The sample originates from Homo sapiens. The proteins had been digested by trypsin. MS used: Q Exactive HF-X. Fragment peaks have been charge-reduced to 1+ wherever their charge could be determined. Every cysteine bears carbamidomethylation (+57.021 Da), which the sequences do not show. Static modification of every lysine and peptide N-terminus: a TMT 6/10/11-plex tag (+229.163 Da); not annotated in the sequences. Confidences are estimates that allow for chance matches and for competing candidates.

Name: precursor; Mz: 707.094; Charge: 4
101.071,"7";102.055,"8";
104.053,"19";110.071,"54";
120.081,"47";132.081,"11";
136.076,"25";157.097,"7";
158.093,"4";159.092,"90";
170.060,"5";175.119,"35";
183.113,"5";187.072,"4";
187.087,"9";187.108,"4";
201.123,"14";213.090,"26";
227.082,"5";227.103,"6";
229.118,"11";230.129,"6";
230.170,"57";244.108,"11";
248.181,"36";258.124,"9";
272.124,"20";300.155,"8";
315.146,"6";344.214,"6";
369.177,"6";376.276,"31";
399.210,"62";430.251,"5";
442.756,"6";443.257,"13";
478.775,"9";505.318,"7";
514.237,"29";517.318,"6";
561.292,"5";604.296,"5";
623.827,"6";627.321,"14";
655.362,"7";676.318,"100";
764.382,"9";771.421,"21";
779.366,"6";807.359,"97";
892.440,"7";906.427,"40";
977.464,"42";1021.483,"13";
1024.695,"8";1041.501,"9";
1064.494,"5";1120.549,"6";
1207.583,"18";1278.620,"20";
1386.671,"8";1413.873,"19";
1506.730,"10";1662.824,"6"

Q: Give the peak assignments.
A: y(1) (175.119); y(3) (399.210); y(4) (514.237); y(5) (627.321); y(6) (764.382); y(7) (892.440); y(8) (1021.483); y(9) (1120.549); y(10) (1207.583); y(10)^2 (604.296); y(11) (1278.620); y(13) (1506.730); y(15) (1662.824); b(2) (430.251); b(3) (561.292); b(4) (676.318); b(5) (807.359); b(6) (906.427); b(7) (977.464); y(1)-NH3 (158.093); a(5) (779.366); internal GV (157.097); internal SV (187.108); internal DL-CO (201.123); internal DL (229.118); internal AW-CO (230.129); internal WG (244.108); internal AW (258.124); internal GVD (272.124); internal DLA (300.155); internal AWG (315.146); imm(Q) (101.071); imm(E) (102.055); imm(M) (104.053); imm(H) (110.071); imm(W) (159.092); whole tag (230.170)

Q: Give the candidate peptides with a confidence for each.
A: AEMDMVAWGVDLASVEQHIN[+0.9840]SHR (secure)